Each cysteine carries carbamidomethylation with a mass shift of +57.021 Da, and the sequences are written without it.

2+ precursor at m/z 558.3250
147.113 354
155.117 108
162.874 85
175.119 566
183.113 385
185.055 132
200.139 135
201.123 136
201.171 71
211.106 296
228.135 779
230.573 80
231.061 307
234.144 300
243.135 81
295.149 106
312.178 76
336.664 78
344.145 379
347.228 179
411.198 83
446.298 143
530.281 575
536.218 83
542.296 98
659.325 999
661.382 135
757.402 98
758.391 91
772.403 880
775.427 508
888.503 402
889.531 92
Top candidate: LNLNNTVLSK
Confidence: secure
Next best: none in contention
Molecular formula: C48H86N14O16 | Monoisotopic mass: 1114.6346 Da | Matched intensity: 38% | Bonds covered: 7 of 9 | Protein: Bifunctional glutamate/proline--tRNA ligase (EPRS1, P07814) | Taxon: Homo sapiens | Neutral mass: 1114.635 Da
Ion assignments:
147.11	y1
234.14	y2
347.23	y3
446.30	y4
661.38	y6
775.43	y7
888.50	y8
228.14	b2
758.39	y7-NH3
211.11	b2-NH3
200.14	a2

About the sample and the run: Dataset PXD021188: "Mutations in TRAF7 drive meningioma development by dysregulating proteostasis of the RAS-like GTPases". In terms of species, the sample is from Homo sapiens. Experimental condition: material: primary meningeal cells; extract: tryptic digest, total proteome. The peptides result from digestion with trypsin. Data were collected on Q Exactive HF.